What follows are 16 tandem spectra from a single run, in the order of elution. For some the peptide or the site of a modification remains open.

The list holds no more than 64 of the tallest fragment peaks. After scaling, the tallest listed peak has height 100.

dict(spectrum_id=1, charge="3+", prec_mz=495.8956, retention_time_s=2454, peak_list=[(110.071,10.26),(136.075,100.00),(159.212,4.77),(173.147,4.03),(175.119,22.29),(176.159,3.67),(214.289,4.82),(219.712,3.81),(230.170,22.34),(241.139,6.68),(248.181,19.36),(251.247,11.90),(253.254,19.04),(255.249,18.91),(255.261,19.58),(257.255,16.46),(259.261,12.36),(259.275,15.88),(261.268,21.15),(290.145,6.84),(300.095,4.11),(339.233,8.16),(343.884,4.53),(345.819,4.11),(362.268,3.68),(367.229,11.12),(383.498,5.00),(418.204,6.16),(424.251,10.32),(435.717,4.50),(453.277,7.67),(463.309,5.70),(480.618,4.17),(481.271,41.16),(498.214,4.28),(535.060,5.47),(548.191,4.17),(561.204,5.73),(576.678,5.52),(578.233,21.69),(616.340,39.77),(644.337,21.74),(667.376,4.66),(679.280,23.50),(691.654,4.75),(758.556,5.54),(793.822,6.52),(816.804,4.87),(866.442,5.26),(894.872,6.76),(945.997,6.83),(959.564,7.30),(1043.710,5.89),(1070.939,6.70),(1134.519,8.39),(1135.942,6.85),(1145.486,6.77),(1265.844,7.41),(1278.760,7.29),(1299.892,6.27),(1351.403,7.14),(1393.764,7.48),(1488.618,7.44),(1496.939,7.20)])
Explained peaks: 110.07 imm(H), 136.08 imm(Y), 175.12 y1, 230.17 whole tag, 241.14 b2 2+, 290.15 y2, 453.28 a2, 481.27 b2, 616.34 a3, 644.34 b3, 679.28 y5
Top hit: [TMT6plex]-NHYYQC[Carbamidomethyl]TDR
Est. probability: 0.90
Lower-ranked matches: none found

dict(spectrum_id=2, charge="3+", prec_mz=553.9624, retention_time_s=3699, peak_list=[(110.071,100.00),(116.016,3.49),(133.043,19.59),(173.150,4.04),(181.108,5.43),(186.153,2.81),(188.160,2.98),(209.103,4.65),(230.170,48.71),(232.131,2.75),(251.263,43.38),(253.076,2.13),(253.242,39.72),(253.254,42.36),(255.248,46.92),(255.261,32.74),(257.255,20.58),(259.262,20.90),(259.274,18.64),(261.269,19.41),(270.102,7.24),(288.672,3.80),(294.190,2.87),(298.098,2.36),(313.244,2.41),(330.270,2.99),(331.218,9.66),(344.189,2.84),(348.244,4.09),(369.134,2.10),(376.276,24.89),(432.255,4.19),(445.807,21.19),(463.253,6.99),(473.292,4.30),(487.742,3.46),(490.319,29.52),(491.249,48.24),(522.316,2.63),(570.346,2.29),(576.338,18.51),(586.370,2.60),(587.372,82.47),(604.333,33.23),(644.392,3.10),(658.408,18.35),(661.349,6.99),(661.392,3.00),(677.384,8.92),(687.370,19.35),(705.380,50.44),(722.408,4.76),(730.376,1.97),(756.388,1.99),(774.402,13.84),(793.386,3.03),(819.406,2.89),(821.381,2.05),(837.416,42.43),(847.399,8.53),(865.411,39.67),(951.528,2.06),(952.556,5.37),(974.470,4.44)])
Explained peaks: 110.07 imm(H), 133.04 imm(C(cam)), 181.11 int. HA-CO, 209.10 int. HA, 230.17 whole tag, 270.10 int. C[Carbamidomethyl]H-CO, 294.19 y3 2+, 298.10 int. C[Carbamidomethyl]H, 331.22 b1, 369.13 int. C[Carbamidomethyl]HA, 376.28 y1, 463.25 a2, 473.29 y2-NH3, 490.32 y2, 491.25 b2, 570.35 y3-NH3, 576.34 a3, 587.37 y3, 604.33 b3, 658.41 y4, 677.38 a4, 687.37 b4-H2O, 705.38 b4, 837.42 a5, 847.40 b5-H2O, 865.41 b5
Top hit: [TMT6plex]-TC[Carbamidomethyl]ITC[Carbamidomethyl]HAPNK[TMT6plex]
Est. probability: 0.99
Lower-ranked matches: none found

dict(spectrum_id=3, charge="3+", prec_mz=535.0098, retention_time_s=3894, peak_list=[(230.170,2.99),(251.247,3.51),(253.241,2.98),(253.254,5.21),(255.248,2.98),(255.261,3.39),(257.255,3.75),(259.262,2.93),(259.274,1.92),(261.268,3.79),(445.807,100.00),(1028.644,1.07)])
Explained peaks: 230.17 whole tag, 1028.64 b5
Top hit: [TMT6plex]-K[TMT6plex]LQAEAQK[TMT6plex]
Est. probability: 0.60
Lower-ranked matches: another sequence or form (confidence 0.40)

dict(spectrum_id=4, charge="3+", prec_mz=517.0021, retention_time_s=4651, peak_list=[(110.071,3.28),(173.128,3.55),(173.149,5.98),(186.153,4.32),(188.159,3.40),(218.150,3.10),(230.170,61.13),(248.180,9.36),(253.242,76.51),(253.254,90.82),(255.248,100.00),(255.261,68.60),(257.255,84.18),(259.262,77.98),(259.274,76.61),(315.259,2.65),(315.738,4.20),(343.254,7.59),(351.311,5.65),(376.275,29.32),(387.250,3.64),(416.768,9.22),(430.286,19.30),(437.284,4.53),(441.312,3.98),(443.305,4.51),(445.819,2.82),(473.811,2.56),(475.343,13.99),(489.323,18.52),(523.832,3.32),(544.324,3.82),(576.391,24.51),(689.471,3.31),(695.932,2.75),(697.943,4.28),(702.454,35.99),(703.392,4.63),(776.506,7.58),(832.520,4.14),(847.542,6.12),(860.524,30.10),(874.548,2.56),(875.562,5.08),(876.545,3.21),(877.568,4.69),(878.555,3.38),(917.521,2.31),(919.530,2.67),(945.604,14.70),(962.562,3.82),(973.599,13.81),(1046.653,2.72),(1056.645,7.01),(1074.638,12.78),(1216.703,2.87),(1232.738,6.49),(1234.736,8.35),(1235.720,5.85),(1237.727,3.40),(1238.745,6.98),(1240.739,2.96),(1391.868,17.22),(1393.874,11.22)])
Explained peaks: 230.17 whole tag, 376.28 y1, 387.25 b3 2+, 475.34 y2, 576.39 y3, 689.47 y4, 702.45 b2, 776.51 y5, 847.54 y6, 860.52 b4, 945.60 a5, 962.56 y7, 973.60 b5, 1046.65 a6, 1056.65 b6-H2O, 1074.64 b6
Top hit: [TMT6plex]-K[TMT6plex]DASITVK[TMT6plex]
Est. probability: 0.99
Lower-ranked matches: none found

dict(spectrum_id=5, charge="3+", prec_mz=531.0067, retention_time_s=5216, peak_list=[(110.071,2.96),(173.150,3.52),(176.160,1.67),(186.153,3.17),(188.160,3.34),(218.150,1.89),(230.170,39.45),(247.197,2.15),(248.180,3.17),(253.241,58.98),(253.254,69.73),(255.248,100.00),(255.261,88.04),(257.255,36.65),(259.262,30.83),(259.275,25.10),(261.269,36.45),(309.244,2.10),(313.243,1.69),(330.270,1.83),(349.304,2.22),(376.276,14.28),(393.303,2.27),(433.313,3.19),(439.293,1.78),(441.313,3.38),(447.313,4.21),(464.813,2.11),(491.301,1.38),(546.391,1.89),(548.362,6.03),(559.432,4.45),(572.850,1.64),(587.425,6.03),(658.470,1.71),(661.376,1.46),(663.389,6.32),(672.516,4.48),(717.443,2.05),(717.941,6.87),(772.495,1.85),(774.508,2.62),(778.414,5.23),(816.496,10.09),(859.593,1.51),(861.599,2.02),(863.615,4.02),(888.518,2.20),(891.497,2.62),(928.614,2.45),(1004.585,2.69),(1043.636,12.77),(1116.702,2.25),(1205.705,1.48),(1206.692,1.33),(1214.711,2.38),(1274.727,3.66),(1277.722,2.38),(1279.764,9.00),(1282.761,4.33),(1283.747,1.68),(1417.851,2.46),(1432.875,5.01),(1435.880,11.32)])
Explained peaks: 230.17 whole tag, 376.28 y1, 447.31 y2, 464.81 b4 2+, 548.36 y3, 559.43 a1, 572.85 b6 2+, 587.43 b1, 663.39 y4, 672.52 a2, 778.41 y5, 891.50 y6, 928.61 b4, 1004.59 y7, 1043.64 b5
Top hit: [TMT6plex]-K[TMT6plex]LLDDTAK[TMT6plex]
Est. probability: 0.90
Lower-ranked matches: none found

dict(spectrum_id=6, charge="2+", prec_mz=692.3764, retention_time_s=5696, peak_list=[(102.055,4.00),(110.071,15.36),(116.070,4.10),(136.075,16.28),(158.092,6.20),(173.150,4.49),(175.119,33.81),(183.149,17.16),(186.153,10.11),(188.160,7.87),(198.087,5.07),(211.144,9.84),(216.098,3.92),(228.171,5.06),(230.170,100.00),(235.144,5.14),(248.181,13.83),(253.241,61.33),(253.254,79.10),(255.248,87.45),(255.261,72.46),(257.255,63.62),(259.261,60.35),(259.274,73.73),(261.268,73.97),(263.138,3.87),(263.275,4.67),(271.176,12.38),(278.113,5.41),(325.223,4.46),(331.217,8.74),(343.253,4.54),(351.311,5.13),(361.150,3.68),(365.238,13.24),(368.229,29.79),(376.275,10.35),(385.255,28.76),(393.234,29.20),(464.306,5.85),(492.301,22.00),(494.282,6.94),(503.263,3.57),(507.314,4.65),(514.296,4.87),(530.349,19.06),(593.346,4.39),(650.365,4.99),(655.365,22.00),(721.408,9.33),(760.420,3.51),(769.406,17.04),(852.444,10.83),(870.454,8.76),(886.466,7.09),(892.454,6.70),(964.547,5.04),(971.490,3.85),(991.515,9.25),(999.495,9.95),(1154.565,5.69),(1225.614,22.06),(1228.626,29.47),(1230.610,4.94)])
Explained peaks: 102.06 imm(E), 136.08 imm(Y), 158.09 y1-NH3, 175.12 y1, 230.17 whole tag, 271.18 y2-NH3, 365.24 a1, 368.23 y3-NH3, 385.26 y3, 393.23 b1, 464.31 a2, 492.30 b2, 514.30 y4, 655.37 b3, 769.41 b4, 852.44 b5-H2O, 870.45 b5, 892.45 y7, 991.52 y8, 999.50 b6
Top hit: [TMT6plex]-YVYNTEPLR
Est. probability: 0.99
Lower-ranked matches: none found
Probable co-eluting peptide: [TMT6plex]-TYVGAMPGK[TMT6plex] (2+, m/z 691.40): 376.28 y1, 494.28 b2, 530.35 y3, 593.35 b3, 650.37 b4, 721.41 b5

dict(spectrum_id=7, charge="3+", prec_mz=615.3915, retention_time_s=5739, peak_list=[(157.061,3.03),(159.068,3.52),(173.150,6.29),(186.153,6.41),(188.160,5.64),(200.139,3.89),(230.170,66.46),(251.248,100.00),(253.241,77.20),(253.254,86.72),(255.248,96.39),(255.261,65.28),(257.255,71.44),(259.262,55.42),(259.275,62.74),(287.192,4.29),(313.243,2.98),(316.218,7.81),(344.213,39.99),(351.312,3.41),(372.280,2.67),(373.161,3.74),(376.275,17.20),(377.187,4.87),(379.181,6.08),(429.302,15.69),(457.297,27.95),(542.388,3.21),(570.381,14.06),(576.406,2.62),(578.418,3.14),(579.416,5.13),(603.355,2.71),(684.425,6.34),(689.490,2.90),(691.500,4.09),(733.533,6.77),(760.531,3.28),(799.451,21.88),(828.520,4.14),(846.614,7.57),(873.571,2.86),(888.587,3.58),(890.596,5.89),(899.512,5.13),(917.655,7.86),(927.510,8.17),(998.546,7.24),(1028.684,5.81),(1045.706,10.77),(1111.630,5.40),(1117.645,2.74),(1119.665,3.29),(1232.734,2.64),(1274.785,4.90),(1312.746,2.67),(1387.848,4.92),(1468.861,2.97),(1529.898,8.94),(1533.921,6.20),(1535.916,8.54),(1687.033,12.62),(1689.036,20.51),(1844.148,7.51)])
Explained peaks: 230.17 whole tag, 316.22 a1, 344.21 b1, 376.28 y1, 429.30 a2, 457.30 b2, 542.39 a3, 570.38 b3, 684.43 b4, 733.53 y2, 799.45 b5, 846.61 y3, 899.51 a6, 917.66 y4, 927.51 b6, 998.55 b7, 1028.68 y5-NH3, 1045.71 y5, 1111.63 b8, 1274.79 y7, 1844.15 precursor
Top hit: [TMT6plex]-NIINDQALK[TMT6plex]K[TMT6plex]
Est. probability: 0.99
Lower-ranked matches: none found

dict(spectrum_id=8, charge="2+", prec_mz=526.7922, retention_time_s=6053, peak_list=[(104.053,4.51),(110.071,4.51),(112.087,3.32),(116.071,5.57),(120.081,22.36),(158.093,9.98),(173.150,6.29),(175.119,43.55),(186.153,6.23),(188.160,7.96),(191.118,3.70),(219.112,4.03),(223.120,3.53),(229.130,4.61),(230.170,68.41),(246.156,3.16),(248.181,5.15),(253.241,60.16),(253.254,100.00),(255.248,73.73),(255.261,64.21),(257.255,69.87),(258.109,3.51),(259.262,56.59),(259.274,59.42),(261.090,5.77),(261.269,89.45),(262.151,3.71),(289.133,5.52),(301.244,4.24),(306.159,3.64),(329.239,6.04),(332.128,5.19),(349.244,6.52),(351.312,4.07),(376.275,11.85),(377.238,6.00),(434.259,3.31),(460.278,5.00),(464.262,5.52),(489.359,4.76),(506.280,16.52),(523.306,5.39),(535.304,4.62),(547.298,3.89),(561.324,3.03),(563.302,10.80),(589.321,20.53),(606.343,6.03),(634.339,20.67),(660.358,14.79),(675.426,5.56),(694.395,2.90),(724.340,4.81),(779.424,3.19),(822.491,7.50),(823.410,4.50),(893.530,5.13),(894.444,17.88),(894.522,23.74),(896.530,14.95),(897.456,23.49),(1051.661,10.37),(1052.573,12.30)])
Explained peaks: 104.05 imm(M), 112.09 imm(R-NH3), 120.08 imm(F), 158.09 y1-NH3, 175.12 y1, 229.13 y2-NH3, 230.17 whole tag, 246.16 y2, 301.24 a1, 329.24 b1, 460.28 b2, 464.26 y4, 561.32 a3, 589.32 b3, 660.36 b4, 724.34 y6, 1052.57 precursor
Top hit: [TMT6plex]-VMEAFAR
Est. probability: 0.90
Lower-ranked matches: none found

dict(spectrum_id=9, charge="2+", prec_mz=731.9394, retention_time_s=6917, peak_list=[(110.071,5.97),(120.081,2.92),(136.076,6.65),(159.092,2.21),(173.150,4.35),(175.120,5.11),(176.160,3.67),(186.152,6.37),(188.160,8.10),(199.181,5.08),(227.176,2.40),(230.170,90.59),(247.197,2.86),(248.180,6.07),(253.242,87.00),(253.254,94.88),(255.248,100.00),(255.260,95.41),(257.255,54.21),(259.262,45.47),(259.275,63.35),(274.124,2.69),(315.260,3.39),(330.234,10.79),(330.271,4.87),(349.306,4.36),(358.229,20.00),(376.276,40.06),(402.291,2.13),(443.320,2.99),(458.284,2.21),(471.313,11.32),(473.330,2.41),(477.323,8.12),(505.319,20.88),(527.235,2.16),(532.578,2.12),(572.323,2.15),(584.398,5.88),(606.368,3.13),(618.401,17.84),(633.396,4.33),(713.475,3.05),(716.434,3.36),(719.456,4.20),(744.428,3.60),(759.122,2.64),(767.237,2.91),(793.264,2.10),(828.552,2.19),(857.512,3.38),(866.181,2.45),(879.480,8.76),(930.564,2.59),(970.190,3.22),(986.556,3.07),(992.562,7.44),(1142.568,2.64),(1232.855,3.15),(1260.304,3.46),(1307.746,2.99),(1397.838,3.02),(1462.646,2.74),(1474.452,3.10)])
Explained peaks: 230.17 whole tag, 330.23 a1, 358.23 b1, 376.28 y1, 443.32 a2, 471.31 b2, 477.32 y2, 584.40 b3, 606.37 y3, 716.43 a4, 719.46 y4, 744.43 b4, 857.51 b5, 879.48 y5, 986.56 b6, 992.56 y6
Top hit: [TMT6plex]-QILC[Carbamidomethyl]LETK[TMT6plex]
Est. probability: 0.90
Lower-ranked matches: none found

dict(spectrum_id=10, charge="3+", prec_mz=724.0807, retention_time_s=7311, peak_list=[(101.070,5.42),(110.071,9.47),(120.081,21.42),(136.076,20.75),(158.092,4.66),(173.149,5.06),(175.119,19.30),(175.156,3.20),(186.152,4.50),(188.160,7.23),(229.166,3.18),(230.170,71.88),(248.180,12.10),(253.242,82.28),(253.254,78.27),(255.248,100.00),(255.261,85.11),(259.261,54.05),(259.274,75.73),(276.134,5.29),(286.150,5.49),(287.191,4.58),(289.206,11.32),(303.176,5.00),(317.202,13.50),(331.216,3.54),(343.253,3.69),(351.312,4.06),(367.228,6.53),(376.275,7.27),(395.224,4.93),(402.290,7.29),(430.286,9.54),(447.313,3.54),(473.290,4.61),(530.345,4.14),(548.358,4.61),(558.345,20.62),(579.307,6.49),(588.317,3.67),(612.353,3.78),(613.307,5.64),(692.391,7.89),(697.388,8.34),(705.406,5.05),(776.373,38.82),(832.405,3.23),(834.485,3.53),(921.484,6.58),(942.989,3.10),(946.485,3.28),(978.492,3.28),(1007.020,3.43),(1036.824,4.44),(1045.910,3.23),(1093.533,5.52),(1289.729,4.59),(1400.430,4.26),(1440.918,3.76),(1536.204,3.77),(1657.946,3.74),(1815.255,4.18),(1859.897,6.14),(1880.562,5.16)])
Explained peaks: 110.07 imm(H), 120.08 imm(F), 230.17 whole tag, 367.23 b1, 376.28 y1, 395.22 b5 2+, 430.29 y2-NH3, 447.31 y2, 530.35 y3-H2O, 548.36 y3, 579.31 b3, 692.39 b4, 697.39 b11 2+, 834.49 y7
Top hit: [TMT6plex]-HPDIPLVSFTGGTATAK[TMT6plex]
Est. probability: 0.90
Lower-ranked matches: none found

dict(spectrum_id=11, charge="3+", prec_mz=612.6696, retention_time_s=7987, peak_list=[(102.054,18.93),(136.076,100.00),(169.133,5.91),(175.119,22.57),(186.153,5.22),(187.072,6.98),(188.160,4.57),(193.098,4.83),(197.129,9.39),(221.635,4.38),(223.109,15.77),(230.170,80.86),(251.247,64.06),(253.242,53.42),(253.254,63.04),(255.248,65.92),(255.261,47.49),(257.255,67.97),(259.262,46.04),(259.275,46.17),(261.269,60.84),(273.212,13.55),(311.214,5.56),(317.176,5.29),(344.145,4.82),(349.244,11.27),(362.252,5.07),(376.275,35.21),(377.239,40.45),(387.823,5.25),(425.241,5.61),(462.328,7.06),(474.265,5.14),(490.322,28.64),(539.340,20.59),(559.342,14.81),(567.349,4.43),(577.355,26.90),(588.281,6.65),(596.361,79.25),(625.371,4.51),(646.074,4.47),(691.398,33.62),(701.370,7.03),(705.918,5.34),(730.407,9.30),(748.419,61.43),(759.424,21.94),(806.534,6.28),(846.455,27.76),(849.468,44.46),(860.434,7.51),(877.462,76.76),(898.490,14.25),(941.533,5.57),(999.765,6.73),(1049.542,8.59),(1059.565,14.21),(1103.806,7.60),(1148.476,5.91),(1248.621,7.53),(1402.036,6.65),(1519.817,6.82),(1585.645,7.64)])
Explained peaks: 102.05 imm(E), 136.08 imm(Y), 187.07 int. GE, 230.17 whole tag, 349.24 a1, 376.28 y1, 377.24 b1, 462.33 a2, 490.32 b2, 539.34 y2, 559.34 b3-H2O, 577.36 b3, 596.36 y3, 691.40 b4, 730.41 b5-H2O, 748.42 b5, 759.42 y4, 846.46 y5, 849.47 a6, 860.43 b6-NH3, 877.46 b6, 941.53 y6-H2O, 1059.57 b8-H2O
Top hit: [TMT6plex]-FLSNGELSYGYK[TMT6plex]
Est. probability: 0.99
Lower-ranked matches: none found

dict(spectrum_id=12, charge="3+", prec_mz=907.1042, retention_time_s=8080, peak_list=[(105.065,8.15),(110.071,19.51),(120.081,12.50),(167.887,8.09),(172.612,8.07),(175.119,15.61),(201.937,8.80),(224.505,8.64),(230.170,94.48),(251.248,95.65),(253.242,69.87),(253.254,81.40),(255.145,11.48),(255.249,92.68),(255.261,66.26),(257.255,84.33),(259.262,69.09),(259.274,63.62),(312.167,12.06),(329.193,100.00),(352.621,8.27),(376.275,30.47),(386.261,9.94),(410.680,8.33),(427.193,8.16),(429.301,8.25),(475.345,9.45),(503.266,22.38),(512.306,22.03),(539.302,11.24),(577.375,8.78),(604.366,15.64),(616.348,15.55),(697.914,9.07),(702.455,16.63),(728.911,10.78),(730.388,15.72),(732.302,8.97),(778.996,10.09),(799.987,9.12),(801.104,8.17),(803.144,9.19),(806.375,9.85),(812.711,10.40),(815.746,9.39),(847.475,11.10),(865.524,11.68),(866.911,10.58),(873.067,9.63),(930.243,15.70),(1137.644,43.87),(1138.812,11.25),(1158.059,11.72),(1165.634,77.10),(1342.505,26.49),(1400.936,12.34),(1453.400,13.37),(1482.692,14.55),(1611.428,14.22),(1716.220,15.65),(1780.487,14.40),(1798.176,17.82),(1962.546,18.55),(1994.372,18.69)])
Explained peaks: 120.08 imm(F), 175.12 y1, 230.17 whole tag, 255.15 y2-NH3, 312.17 y3-NH3, 329.19 y3, 427.19 y4-NH3, 702.46 b2, 806.38 y8, 865.52 b3, 1137.64 a5, 1165.63 b5, 1342.51 y12
Top hit: [TMT6plex]-K[TMT6plex]DYWNVLSC[Carbamidomethyl]EC[Carbamidomethyl]SAGFDGPR
Est. probability: 0.90
Lower-ranked matches: none found

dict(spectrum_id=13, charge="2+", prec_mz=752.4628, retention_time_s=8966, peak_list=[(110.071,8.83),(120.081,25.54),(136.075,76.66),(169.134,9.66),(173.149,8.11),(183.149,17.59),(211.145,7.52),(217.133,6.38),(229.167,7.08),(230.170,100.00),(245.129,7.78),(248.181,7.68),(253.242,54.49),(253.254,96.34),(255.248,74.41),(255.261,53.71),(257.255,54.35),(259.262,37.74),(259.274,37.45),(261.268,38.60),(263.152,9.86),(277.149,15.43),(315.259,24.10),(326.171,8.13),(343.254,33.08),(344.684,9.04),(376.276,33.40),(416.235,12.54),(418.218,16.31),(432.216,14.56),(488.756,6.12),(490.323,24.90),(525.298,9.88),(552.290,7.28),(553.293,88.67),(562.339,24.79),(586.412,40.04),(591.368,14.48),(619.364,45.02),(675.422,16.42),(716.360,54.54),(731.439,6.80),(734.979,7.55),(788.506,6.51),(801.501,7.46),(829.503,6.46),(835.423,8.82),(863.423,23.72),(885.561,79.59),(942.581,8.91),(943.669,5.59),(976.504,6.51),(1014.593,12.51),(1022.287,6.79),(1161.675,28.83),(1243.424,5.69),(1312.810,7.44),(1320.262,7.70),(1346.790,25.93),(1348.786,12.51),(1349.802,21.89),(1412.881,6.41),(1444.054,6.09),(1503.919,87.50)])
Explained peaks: 120.08 imm(F), 230.17 whole tag, 315.26 a1, 343.25 b1, 376.28 y1, 490.32 b2, 562.34 y3, 591.37 a3, 619.36 b3, 675.42 y4, 788.51 y5, 801.50 a5, 829.50 b5, 885.56 y6, 942.58 b6, 1014.59 y7, 1161.68 y8, 1503.92 precursor
Top hit: [TMT6plex]-IFEPILGEK[TMT6plex]
Est. probability: 0.99
Lower-ranked matches: none found

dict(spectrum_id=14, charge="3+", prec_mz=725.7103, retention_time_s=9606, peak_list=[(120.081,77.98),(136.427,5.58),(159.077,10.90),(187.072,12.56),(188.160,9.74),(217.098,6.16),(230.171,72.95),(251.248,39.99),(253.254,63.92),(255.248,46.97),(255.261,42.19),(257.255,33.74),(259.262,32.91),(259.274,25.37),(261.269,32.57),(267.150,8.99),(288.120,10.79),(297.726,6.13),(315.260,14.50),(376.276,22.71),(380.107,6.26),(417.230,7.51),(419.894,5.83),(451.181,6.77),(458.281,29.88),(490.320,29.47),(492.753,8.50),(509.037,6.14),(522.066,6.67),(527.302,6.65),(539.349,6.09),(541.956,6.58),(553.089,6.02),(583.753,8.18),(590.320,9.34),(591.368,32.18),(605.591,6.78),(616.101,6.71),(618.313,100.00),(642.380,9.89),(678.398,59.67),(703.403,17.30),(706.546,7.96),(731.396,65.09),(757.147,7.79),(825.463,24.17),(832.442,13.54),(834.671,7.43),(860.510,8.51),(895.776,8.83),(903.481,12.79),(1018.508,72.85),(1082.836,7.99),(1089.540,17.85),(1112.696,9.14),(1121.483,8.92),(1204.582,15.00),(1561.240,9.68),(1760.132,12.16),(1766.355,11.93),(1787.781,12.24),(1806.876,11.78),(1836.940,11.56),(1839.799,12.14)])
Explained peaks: 120.08 imm(F), 159.08 int. AD-CO, 187.07 int. AD, 230.17 whole tag, 288.12 int. TAD, 315.26 a1, 376.28 y1, 458.28 b2, 490.32 y2, 590.32 a3, 591.37 y3, 618.31 b3, 678.40 y4, 703.40 a4, 731.40 b4, 825.46 y5, 832.44 b5, 903.48 b6, 1018.51 b7, 1089.54 b8
Top hit: [TMT6plex]-LDC[Carbamidomethyl]ITADANFFSTNK[TMT6plex]
Est. probability: 0.99
Lower-ranked matches: none found

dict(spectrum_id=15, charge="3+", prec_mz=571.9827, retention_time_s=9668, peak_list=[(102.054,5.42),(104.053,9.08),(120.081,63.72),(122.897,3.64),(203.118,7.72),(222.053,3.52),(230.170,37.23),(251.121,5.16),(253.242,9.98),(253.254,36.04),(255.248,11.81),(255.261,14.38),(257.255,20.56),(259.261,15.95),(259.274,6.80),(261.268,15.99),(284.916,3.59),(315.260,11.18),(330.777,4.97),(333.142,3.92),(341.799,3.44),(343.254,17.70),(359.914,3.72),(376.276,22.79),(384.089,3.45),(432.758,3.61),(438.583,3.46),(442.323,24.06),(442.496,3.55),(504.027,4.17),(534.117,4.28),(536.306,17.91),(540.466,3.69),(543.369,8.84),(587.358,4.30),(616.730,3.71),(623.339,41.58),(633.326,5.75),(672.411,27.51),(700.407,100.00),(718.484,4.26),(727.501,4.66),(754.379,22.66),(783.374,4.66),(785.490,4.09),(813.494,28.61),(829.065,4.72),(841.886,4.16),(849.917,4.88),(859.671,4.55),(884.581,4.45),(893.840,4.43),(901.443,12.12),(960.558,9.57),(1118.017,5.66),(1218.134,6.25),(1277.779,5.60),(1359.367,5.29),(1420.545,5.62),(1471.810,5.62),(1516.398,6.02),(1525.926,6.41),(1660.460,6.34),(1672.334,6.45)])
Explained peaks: 102.05 imm(E), 104.05 imm(M), 120.08 imm(F), 230.17 whole tag, 315.26 a1, 343.25 b1, 376.28 y1, 442.32 b2, 536.31 y2, 543.37 a3, 623.34 y3, 672.41 a4, 700.41 b4, 754.38 y4, 813.49 b5, 901.44 y5, 960.56 b6
Top hit: [TMT6plex]-LVEEIFMSC[Carbamidomethyl]K[TMT6plex]
Est. probability: 0.99
Lower-ranked matches: none found

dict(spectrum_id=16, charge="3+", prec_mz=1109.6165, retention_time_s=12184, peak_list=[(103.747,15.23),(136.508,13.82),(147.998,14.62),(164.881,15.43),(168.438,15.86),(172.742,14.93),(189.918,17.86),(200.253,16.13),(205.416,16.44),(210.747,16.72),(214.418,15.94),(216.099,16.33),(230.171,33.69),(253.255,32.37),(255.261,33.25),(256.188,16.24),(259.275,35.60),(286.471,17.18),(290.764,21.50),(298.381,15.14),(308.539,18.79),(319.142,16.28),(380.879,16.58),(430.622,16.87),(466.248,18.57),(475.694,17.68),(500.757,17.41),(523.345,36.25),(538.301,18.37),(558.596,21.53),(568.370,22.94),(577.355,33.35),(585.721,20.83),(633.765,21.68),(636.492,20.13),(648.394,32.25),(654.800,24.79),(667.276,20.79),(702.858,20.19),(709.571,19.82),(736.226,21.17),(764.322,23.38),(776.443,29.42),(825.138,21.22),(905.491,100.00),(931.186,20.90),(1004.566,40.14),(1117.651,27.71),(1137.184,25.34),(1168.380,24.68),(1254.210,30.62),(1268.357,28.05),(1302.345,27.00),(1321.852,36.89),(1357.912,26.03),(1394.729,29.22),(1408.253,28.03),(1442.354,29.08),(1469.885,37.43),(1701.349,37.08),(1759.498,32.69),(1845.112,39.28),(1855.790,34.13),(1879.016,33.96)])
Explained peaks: 230.17 whole tag, 523.35 y2, 577.36 b3, 648.39 b4, 776.44 b5, 905.49 b6, 1004.57 b7, 1117.65 b8
Top hit: [TMT6plex]-YLAAQEVILTPEELQNTAVITNYFK[TMT6plex]
Est. probability: 0.90
Lower-ranked matches: none found

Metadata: The analysed material came from Mytilus galloprovincialis. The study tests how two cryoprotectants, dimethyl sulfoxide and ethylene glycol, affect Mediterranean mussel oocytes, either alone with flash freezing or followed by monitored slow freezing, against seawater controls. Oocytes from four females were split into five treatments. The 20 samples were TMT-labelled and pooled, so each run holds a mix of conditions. Experimental condition: material: oocytes; multiplexed conditions: seawater control, DMSO 1.5 M, ethylene glycol 1.5 M, each cryoprotectant with flash freezing or monitored slow freezing; fraction: 6. Protein digestion was performed with trypsin. Data were collected on LTQ Orbitrap Elite.